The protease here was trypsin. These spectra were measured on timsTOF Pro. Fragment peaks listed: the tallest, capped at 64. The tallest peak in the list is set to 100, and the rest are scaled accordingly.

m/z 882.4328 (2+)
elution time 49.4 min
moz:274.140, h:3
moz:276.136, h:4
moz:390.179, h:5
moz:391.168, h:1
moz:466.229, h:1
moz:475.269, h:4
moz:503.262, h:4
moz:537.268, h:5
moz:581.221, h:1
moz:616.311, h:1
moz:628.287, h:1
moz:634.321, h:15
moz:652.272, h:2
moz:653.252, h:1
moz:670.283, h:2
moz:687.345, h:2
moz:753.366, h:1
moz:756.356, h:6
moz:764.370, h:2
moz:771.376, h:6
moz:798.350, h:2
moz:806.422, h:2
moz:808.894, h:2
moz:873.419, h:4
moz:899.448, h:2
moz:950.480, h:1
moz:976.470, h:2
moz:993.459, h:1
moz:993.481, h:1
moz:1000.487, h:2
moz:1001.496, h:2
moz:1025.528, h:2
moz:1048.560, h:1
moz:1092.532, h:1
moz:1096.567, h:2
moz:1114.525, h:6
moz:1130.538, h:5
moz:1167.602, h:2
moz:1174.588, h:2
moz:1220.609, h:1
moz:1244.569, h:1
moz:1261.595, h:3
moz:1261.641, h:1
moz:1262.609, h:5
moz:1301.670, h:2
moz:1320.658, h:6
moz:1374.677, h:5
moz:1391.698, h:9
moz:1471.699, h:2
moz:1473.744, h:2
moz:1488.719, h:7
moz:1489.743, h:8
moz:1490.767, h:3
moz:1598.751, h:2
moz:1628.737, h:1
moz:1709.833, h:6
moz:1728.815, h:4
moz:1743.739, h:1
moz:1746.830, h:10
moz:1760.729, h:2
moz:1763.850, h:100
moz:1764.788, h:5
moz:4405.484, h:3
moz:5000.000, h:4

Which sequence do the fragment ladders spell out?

Converting the precursor at m/z 882.4328 (2+) to neutral mass gives 1762.851 Da.

The y series is read from the C-terminus and starts from water plus a proton (19.018):
y 466.229: +447.211 = a gap, not read here
y 537.268: +71.039 = A
y 634.321: +97.053 = P
y 771.376: +137.055 = H
y 899.448: +128.072 = Q
y 1000.487: +101.039 = T
y 1114.525: +114.038 = N
y 1261.595: +147.070 = F
y 1374.677: +113.082 = L/I
y 1488.719: +114.042 = N
MH+ exceeds the last y ion by 275.14, corresponding to tentatively F + Q, or K + M(+15.99), order unknown

In the b series, reading runs from the N-terminus and begins at a proton (1.007):
b2 276.136: +275.129 = tentatively F + Q, or K + M(+15.99), order unknown
b3 390.179: +114.043 = N
b4 503.262: +113.083 = L/I
b6 764.370: +261.108 = tentatively F + N, order unknown
b8 993.481: +229.111 = tentatively Q + T, order unknown
b9 1130.538: +137.057 = H

Putting the steps together: [gap 275.129]NLFNTQHPA[gap 447.211]. This is not a full sequence. Mass does not tell L from I, so L stands for either.

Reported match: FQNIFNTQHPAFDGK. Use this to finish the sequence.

The gap of 275.129 is FQ, calculated 275.127.
The gap of 447.211 is FDGK, calculated 447.212.
Total: 1762.843 Da calculated, 1762.851 Da from the precursor.

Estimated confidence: 99%
Interpreted peaks:
mz,ion
276.14,b2
390.18,b3
466.23,y4
475.27,a4
503.26,b4
537.27,y5
616.31,y6-H2O
634.32,y6
753.37,y7-H2O
764.37,b6
771.38,y7
808.89,y14++
873.42,prec-H2O++
899.45,y8
993.48,b8
1000.49,y9
1114.53,y10
1130.54,b9
1244.57,y11-NH3
1261.60,y11
1374.68,y12
1471.70,y13-NH3
1488.72,y13
1598.75,y14-H2O
1763.85,prec